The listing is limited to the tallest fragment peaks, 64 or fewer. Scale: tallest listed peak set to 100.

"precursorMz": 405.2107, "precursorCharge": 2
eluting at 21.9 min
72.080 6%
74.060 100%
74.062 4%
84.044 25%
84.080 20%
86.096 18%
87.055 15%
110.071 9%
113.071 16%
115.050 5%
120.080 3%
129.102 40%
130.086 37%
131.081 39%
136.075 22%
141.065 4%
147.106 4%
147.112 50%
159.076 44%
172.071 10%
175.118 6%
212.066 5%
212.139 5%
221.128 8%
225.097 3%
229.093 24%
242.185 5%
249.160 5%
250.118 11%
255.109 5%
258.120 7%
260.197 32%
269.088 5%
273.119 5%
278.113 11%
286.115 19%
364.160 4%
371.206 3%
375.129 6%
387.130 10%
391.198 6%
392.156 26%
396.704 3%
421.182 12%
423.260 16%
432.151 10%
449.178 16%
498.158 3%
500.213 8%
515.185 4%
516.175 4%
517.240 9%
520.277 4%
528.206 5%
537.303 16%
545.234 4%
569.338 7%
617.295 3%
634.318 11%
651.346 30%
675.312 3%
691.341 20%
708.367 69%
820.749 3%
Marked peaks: 147.11 = y1 +K | 260.20 = y2 +L | 423.26 = y3 +Y | 537.30 = y4 +N | 651.35 = y5 +N | 708.37 = y6 +G | 159.08 = b2 +TG | 273.12 = b3 +N | 129.10 = y1-H2O | 130.09 = y1-NH3 | 242.19 = y2-H2O | 520.28 = y4-NH3 | 634.32 = y5-NH3 | 691.34 = y6-NH3 | 141.07 = b2-H2O | 255.11 = b3-H2O | 74.06 = a1 | 131.08 = a2 | 172.07 = int GN | 229.09 = int NN | 250.12 = int NY-CO | 278.11 = int NY | 286.12 = int GNN | 391.20 = int NYL | 392.16 = int NNY | 449.18 = int GNNY | 84.08 = imm. K-NH3 | 86.10 = imm. L/I | 87.06 = imm. N | 136.08 = imm. Y
Rank 1: TGNNYLK - 0.99
Modified residues: none
Elemental formula: C35H56N10O12
Theoretical neutral mass: 808.4079 Da
Precursor error: -1.3 ppm
Matched intensity: 77%
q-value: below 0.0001
Neutral mass: 808.407 Da
Stretches of unproven order: none

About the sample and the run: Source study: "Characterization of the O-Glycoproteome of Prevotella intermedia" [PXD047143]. The sample was sourced from Prevotella intermedia ATCC 25611 = DSM 20706. The sample: strain: ATCC 25611. enzyme=trypsin. Recorded on Orbitrap Fusion Lumos.